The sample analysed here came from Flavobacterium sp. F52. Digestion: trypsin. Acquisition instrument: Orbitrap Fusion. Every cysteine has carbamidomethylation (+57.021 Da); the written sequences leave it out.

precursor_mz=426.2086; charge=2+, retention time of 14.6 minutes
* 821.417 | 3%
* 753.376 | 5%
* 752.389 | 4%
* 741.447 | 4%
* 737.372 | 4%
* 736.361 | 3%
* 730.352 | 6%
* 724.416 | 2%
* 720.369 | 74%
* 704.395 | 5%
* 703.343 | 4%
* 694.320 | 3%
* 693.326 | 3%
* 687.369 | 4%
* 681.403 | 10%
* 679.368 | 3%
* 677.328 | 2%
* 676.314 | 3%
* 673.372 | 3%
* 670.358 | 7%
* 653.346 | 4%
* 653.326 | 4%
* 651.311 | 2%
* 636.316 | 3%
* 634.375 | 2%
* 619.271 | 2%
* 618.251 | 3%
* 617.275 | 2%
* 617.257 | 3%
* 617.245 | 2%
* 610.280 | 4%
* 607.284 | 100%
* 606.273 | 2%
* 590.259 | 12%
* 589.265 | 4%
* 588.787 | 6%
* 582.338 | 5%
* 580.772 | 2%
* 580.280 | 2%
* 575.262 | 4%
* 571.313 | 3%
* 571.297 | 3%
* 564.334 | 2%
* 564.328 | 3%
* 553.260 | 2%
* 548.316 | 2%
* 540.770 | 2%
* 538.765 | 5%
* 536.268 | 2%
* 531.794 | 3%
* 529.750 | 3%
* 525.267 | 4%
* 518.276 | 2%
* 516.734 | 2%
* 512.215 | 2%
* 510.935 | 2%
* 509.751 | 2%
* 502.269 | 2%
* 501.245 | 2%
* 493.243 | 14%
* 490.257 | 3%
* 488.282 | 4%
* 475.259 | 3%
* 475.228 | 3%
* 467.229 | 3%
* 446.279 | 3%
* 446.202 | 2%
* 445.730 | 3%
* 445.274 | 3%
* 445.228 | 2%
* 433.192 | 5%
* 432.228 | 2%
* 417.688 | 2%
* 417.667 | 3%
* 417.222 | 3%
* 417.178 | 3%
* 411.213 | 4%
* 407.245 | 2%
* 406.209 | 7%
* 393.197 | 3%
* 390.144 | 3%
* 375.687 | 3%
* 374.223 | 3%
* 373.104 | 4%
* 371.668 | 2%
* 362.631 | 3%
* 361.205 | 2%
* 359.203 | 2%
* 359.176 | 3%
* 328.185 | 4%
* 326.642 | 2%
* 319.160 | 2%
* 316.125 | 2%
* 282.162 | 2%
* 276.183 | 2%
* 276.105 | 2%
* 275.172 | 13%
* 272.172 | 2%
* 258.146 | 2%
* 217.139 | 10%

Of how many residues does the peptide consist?
It contains 8 residues.

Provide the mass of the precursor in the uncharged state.
Multiplying (m/z − 1.00728) by 2 gives a neutral mass of 850.403 Da.

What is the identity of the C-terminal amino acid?
Lysine (K).

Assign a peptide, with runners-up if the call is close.
MLNSMGAK - 99%

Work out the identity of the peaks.
275.172,y3
406.209,y4
493.243,y5
607.284,y6
720.369,y7
359.176,b3
446.202,b4
258.146,y3-NH3
475.228,y5-H2O
589.265,y6-H2O
590.259,y6-NH3
703.343,y7-NH3
617.245,b6-NH3
217.139,a2
390.144,internal-NSMG

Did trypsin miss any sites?
It has none.

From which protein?
UDP-N-acetylglucosamine 1-carboxyvinyltransferase (murA, A0ABY0M0L1, Flavobacterium anhuiense), residues 206 to 213.